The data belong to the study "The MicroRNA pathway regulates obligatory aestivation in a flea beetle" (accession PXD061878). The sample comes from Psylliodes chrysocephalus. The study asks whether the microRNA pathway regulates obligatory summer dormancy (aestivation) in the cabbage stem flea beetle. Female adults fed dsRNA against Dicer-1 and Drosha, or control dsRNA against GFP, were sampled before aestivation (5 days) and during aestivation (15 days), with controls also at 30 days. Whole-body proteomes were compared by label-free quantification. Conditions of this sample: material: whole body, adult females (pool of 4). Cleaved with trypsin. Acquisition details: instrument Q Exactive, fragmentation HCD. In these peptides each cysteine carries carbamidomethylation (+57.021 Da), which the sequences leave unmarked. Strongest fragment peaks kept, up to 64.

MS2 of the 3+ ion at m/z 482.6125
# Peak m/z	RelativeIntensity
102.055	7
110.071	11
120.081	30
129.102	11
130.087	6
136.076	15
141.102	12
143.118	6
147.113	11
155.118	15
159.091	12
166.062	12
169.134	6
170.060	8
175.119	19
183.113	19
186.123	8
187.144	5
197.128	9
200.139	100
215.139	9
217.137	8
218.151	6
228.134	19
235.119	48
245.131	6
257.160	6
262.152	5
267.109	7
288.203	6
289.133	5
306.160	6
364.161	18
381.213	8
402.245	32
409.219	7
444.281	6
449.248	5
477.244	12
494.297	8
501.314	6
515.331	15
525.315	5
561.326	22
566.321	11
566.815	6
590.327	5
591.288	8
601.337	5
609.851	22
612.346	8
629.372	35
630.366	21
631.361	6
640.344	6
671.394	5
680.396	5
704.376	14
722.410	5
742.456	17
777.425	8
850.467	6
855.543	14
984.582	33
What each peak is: 102.055 [immonium E], 110.071 [immonium H], 175.119 [y1], 200.139 [a2], 228.134 [b2], 235.119 [PH internal], 267.109 [HE internal], 288.203 [y2], 364.161 [PHE internal], 402.245 [y3], 477.244 [IPHE internal], 515.331 [y4], 561.326 [y9^2+], 590.327 [PHEII internal], 591.288 [b5], 601.337 [y10-NH3^2+], 609.851 [y10^2+], 612.346 [y5-NH3], 629.372 [y5], 704.376 [b6], 742.456 [y6], 855.543 [y7], 984.582 [y8]
Possible identities:
1) NIPHEIININLR | very high, 99%
Modified residues: none
Formula: C64H108N20O18
Error: +0.4 ppm
Matched intensity: 57%
Protein match: Uncharacterized protein (PSYICH_LOCUS5201, A0A9P0CTB8)
Location: 67-78
Organism: Psylliodes chrysocephalus
Neutral mass: 1444.816 Da